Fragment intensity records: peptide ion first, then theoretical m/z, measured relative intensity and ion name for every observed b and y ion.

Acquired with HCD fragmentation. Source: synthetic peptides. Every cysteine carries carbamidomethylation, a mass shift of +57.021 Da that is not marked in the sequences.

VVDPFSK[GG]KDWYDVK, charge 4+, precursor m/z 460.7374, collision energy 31
147.113 410 [y1]
199.144 260 [b2]
246.181 1000 [y2]
314.171 210 [b3]
361.208 110 [y3]
411.224 80 [b4]
477.240 50 [y7 2+]
509.593 510 [y11 3+]
524.271 150 [y4]
547.935 40 [y12 3+]
598.309 90 [y8 2+]
641.825 750 [y9 2+]
658.835 20 [b10 2+]
710.351 140 [y5]
715.359 380 [y10 2+]
763.886 590 [y11 2+]
821.399 110 [y12 2+]
825.378 120 [y6]
953.473 80 [y7]
1195.611 10 [y8]

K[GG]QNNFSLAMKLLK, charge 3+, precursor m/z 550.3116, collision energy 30
147.113 290 [y1]
187.144 30 [y3 2+]
260.197 110 [y2]
300.148 100 [b4 2+]
316.712 30 [y5 2+]
352.230 200 [y6 2+]
371.204 110 [b2]
373.281 130 [y3]
373.683 80 [b5 2+]
408.772 130 [y7 2+]
417.199 120 [b6 2+]
452.288 90 [y8 2+]
485.247 110 [b3]
501.376 170 [y4]
525.823 60 [y9 2+]
582.844 30 [y10 2+]
599.290 660 [b4]
632.416 450 [y5]
639.866 180 [y11 2+]
695.369 250 [b11 2+]
703.453 1000 [y6]
703.895 90 [y12 2+]
746.358 210 [b5]
751.911 60 [b12 2+]
816.538 570 [y7]
833.390 380 [b6]
903.570 630 [y8]
946.474 80 [b7]
1017.511 60 [b8]
1050.638 60 [y9]

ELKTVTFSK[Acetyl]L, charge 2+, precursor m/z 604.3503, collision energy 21
132.102 140 [y1]
302.207 910 [y2]
389.239 1000 [y3]
536.308 460 [y4]
538.803 530 [b9 2+]
571.345 200 [b5]
637.356 230 [y5]
672.393 510 [b6]
819.461 720 [b7]
837.472 140 [y7]
906.493 440 [b8]
965.567 170 [y8]
1076.599 210 [b9]

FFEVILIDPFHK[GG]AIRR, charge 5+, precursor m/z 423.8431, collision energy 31
175.119 60 [y1]
295.144 270 [b2]
379.243 20 [y5 2+]
380.225 220 [y8 3+]
418.567 70 [y9 3+]
424.187 270 [b3]
447.773 110 [y6 2+]
521.307 110 [y7 2+]
523.255 90 [b4]
569.833 1000 [y8 2+]
627.347 390 [y9 2+]
636.339 20 [b5]
683.889 130 [y10 2+]
740.431 40 [y11 2+]

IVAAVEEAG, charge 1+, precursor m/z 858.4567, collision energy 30
147.076 80 [y2]
213.160 230 [b2]
276.119 70 [y3]
284.197 530 [b3]
355.234 1000 [b4]
405.162 50 [y4]
454.302 220 [b5]
504.230 40 [y5]
583.345 120 [b6]
712.388 120 [b7]

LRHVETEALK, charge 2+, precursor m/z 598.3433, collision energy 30
147.113 800 [y1]
260.197 340 [y2]
270.192 140 [b2]
331.234 280 [y3]
368.709 140 [b6 2+]
433.230 460 [b7 2+]
463.751 60 [y8 2+]
468.749 1000 [b8 2+]
525.291 60 [b9 2+]
561.324 180 [y5]
635.362 260 [b5]
736.410 50 [b6]
865.453 440 [b7]
926.494 220 [y8]
936.490 970 [b8]
1049.574 730 [b9]

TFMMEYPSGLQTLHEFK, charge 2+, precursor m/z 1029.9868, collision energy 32
147.113 30 [y1]
249.123 630 [b2]
294.181 90 [y2]
380.164 370 [b3]
423.224 50 [y3]
511.204 70 [b4]
560.283 250 [y4]
628.835 120 [y11 2+]
640.247 90 [b5]
673.367 90 [y5]
710.367 70 [y12 2+]
774.414 100 [y6]
803.310 20 [b6]
840.409 20 [y14 2+]
902.473 60 [y7]
1015.557 30 [y8]
1072.579 90 [y9]
1159.611 110 [y10]
1256.663 1000 [y11]
1419.727 250 [y12]
1548.769 100 [y13]
1679.810 60 [y14]
1810.850 20 [y15]

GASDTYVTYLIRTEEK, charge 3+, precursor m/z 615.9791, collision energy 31
129.066 440 [b2]
147.113 260 [y1]
216.098 160 [b3]
276.155 250 [y2]
432.173 80 [b5]
506.246 50 [y4]
526.293 140 [y8 2+]
576.817 600 [y9 2+]
626.351 1000 [y10 2+]
662.347 200 [y5]
707.882 790 [y11 2+]
758.406 730 [y12 2+]
775.431 340 [y6]
815.920 360 [y13 2+]
850.412 200 [b15 2+]
859.436 700 [y14 2+]
888.515 400 [y7]
1051.578 380 [y8]
1152.626 760 [y9]
1251.694 220 [y10]

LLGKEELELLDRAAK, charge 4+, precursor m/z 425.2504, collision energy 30
147.113 190 [y1]
218.150 80 [y2]
223.148 70 [y4 2+]
227.175 120 [b2]
280.661 50 [y5 2+]
289.187 40 [y3]
337.203 180 [y6 2+]
393.745 310 [y7 2+]
445.288 180 [y4]
458.267 170 [y8 2+]
472.268 180 [y12 3+]
491.275 1000 [y13 3+]
514.809 190 [y9 2+]
528.970 560 [y14 3+]
560.315 430 [y5]
579.330 290 [y10 2+]
643.851 680 [y11 2+]
670.377 150 [b6]
673.399 650 [y6]
707.899 130 [y12 2+]
736.409 410 [y13 2+]
786.483 340 [y7]
912.504 90 [b8]
915.526 200 [y8]
1028.610 80 [y9]

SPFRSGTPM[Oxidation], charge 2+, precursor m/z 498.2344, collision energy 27
166.053 90 [y1]
185.092 70 [b2]
263.106 1000 [y2]
332.160 10 [b3]
364.154 30 [y3]
367.185 20 [b7 2+]
415.711 50 [b8 2+]
454.718 110 [y8 2+]
488.262 80 [b4]
575.294 30 [b5]
632.315 60 [b6]
664.308 40 [y6]
733.363 920 [b7]
811.377 110 [y7]

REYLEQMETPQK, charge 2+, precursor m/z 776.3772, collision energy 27
147.113 110 [y1]
275.171 50 [y2]
286.151 40 [b2]
372.224 1000 [y3]
410.203 30 [b6 2+]
449.214 20 [b3]
473.272 350 [y4]
475.724 20 [b7 2+]
540.245 30 [b8 2+]
562.298 60 [b4]
590.769 40 [b9 2+]
602.314 40 [y5]
691.341 160 [b5]
733.355 60 [y6]
819.400 130 [b6]
861.413 60 [y7]
950.440 130 [b7]
990.456 30 [y8]
1079.483 520 [b8]
1180.530 990 [b9]
1395.646 20 [y11]
1405.642 190 [b11]